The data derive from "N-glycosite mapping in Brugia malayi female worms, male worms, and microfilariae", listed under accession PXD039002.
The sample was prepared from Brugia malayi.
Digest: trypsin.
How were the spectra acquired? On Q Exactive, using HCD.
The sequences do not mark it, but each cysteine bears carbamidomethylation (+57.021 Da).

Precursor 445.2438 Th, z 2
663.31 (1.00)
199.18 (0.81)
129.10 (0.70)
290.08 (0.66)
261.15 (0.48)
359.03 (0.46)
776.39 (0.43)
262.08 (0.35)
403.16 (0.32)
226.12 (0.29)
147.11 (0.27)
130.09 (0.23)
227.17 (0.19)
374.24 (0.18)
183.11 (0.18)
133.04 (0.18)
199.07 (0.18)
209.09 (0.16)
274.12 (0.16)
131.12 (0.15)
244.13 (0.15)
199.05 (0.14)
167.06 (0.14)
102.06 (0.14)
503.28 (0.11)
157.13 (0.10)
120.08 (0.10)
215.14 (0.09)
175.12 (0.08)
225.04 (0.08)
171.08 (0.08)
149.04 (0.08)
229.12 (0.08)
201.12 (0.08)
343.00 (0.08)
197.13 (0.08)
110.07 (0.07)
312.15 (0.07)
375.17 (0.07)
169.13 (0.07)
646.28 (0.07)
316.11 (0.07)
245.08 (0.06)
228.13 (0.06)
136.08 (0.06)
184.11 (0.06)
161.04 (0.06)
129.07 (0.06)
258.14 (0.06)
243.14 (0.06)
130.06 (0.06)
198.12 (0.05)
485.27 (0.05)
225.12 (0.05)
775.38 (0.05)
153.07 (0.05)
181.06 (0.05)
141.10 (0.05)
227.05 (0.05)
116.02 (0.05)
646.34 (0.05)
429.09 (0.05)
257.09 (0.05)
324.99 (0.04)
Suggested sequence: ILCEINK, secure, 99%
Modifications: only the fixed ones; Calculated mass: 888.4739 Da; Precursor mass error: -0.9 ppm; Matched intensity: 51%; Neutral mass: 888.473 Da; Order taken from the database: none
What each peak is: 663.31 -> y5; 199.18 -> a2; 129.10 -> y1-18; 261.15 -> y2; 776.39 -> y6; 403.16 -> int(LCE); 147.11 -> y1; 130.09 -> y1-17; 227.17 -> b2; 374.24 -> y3; 133.04 -> C(cam) immonium; 244.13 -> y2-17; 102.06 -> E immonium; 503.28 -> y4; 646.28 -> y5-17; 243.14 -> y2-18; 485.27 -> y4-18